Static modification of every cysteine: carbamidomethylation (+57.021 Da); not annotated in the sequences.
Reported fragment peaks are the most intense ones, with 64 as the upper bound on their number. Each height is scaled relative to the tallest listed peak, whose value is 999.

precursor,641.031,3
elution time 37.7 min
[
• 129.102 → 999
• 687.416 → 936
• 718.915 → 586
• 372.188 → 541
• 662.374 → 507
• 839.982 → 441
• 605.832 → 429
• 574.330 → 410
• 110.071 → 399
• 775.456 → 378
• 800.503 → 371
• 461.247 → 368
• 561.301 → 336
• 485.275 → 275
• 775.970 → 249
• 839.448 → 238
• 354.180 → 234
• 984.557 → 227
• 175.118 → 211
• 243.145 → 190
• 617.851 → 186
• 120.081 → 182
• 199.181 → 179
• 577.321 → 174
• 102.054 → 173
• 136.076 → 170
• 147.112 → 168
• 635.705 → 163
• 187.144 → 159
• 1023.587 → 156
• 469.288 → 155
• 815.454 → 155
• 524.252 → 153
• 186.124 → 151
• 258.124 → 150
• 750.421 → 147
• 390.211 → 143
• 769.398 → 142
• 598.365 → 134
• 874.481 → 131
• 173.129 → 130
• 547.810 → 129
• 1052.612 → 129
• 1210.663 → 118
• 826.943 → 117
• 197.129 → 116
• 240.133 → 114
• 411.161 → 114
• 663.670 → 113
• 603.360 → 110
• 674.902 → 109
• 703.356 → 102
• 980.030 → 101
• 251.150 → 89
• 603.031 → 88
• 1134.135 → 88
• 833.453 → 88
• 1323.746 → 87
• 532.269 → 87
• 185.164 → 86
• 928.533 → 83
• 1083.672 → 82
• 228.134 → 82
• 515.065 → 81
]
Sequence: GGKEILLSADHIIIATGGR
How sure: 0.99
Could also be: nothing close
Molecular formula: C84H145N25O26; Calculated mass: 1920.0793 Da; Share of listed intensity explained: 57%; Bond coverage: 12 of 18; From protein: Thioredoxin reductase 2, mitochondrial (TXNRD2, Q9NNW7); Location: 173-191; Observed mass: 1920.071 Da
Assignments:
- 687.416: y7
- 718.915: y14++
- 372.188: b4
- 662.374: y13++
- 839.982: y16++
- 605.832: y12++
- 574.330: y6
- 110.071: H immonium
- 775.456: y15++
- 800.503: y8
- 461.247: y5
- 561.301: b11++
- 485.275: b5
- 354.180: b4-H2O
- 175.118: y1
- 243.145: b3
- 617.851: b12++
- 102.054: E immonium
- 469.288: y9++
- 186.124: internal-GK
- 390.211: y4
- 598.365: b6
- 1210.663: y12
- 411.161: internal-SADH
- 251.150: internal-HI
- 1323.746: y13

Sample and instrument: This sample is of Homo sapiens origin. The proteins underwent trypsin digestion. Which fragmentation method? HCD.